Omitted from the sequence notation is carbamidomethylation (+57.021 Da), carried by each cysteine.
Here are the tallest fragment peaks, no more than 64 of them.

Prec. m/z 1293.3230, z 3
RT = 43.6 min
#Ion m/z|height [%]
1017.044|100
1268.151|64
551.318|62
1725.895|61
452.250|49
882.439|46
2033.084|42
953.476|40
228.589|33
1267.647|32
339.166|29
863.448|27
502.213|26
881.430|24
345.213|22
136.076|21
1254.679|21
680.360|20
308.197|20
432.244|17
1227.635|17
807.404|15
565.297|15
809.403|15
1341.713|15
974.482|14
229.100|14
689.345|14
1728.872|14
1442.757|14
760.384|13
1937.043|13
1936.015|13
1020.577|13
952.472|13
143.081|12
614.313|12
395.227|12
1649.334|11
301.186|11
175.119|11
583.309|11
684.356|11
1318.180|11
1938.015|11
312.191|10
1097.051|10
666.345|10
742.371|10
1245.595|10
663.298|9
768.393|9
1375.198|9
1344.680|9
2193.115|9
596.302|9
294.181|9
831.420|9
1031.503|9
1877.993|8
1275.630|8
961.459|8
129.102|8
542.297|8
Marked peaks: 1017.044 y19^2, 1268.151 y23^2 isotope, 1725.895 y16, 2033.084 y19, 1267.647 y23^2, 863.448 y16^2, 502.213 int. PMLC, 345.213 y3, 1254.679 y12, 308.197 int. PPL, 432.244 y4, 565.297 b6-H2O, 1341.713 y13, 689.345 int. PTLTFE, 1442.757 y14, 1936.015 y18, 1020.577 y10, 143.081 b2, 583.309 b6, 684.356 b7, 312.191 int. PTL, 1097.051 y20^2, 666.345 b7-H2O, 1245.595 b12, 1344.680 b13, 2193.115 y20, 294.181 int. PTL-H2O, 831.420 b8, 1031.503 b10, 129.102 y1-H2O
Peptide call: AAEPTLTFEAVDVPMLCPPLPWTSPHSGAFLLSPTK, 90%
Elemental formula: C179H273N41O51S2; Theoretical neutral mass: 3876.9471 Da; Error: +0.0 ppm; Intensity explained: 51%; Backbone bonds with an ion: 17 of 35; Species: Homo sapiens; Neutral mass: 3876.947 Da; Residues whose order the peaks leave open: E3-L6, E9-A10, V11-D12, P14-L16, P19-L20, P21-W22, P25-H26, S27-L32, P34-K36

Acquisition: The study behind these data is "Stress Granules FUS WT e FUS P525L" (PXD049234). The biological source of the sample is Homo sapiens. The study characterises the protein content of stress granules in a neural human cell model carrying wild-type FUS or the ALS-linked FUS P525L mutant. Stress granules induced by arsenite were immunoprecipitated through GFP-tagged G3BP1, with beads-only controls, in triplicate. Experimental condition: material: stress granule immunoprecipitate; genotype: FUS P525L; treatment: anti-GFP pull-down (GFP-G3BP1); stress: sodium arsenite 0.5 mM. Proteolysis: trypsin. Instrument: Orbitrap Exploris 480 (fragmentation by HCD).